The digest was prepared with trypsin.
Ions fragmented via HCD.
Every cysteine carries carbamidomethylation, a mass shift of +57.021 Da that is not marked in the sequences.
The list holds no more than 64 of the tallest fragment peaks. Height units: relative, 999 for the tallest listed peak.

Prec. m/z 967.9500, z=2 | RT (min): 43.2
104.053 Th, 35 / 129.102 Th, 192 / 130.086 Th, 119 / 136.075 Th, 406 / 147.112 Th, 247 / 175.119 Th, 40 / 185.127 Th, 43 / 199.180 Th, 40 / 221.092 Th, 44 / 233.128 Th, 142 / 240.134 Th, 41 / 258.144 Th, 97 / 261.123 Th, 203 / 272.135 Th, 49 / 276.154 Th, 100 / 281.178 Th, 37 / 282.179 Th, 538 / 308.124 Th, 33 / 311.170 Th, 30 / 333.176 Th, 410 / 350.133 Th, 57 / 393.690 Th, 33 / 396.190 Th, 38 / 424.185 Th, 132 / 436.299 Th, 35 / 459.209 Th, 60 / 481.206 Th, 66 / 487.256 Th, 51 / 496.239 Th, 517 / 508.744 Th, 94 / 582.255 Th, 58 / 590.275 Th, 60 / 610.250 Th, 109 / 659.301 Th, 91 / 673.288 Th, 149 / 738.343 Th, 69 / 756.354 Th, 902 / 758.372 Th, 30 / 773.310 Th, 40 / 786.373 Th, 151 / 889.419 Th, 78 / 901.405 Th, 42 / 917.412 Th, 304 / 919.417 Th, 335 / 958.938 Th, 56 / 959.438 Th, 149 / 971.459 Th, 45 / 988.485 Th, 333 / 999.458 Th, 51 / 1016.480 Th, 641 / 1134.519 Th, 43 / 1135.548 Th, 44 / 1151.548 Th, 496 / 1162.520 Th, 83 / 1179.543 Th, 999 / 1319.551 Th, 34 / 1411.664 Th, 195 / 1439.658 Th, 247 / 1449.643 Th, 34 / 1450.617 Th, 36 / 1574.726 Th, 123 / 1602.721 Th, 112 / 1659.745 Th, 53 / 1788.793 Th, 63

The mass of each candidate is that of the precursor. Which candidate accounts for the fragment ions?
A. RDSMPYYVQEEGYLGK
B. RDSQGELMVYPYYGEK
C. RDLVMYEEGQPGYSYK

RDSQGELMVYPYYGEK, candidate B.

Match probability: 0.99
Assigned peaks:
  104.053 imm(M)
  129.102 y1-H2O+
  130.086 y1-NH3+
  136.075 imm(Y)
  147.112 y1+
  221.092 internal-YG
  233.128 internal-YP-CO
  258.144 y2-H2O+
  261.123 internal-YP
  272.135 b2+
  276.154 y2+
  333.176 y3+
  350.133 internal-YGE
  424.185 internal-YPY
  459.209 b8++
  481.206 internal-PYYG
  496.239 y4+
  508.744 b9++
  590.275 b10++
  610.250 internal-PYYGE
  659.301 y5+
  673.288 b6+
  738.343 y6-H2O+
  756.354 y6+
  758.372 a7+
  786.373 b7+
  889.419 a8+
  901.405 y7-H2O+
  917.412 b8+
  919.417 y7+
  958.938 parent-H2O++
  959.438 parent-NH3++
  988.485 a9+
  999.458 b9-NH3+
  1016.480 b9+
  1151.548 a10+
  1162.520 b10-NH3+
  1179.543 b10+
  1411.664 a12+
  1439.658 b12+
  1574.726 a13+
  1602.721 b13+
  1659.745 b14+
  1788.793 b15+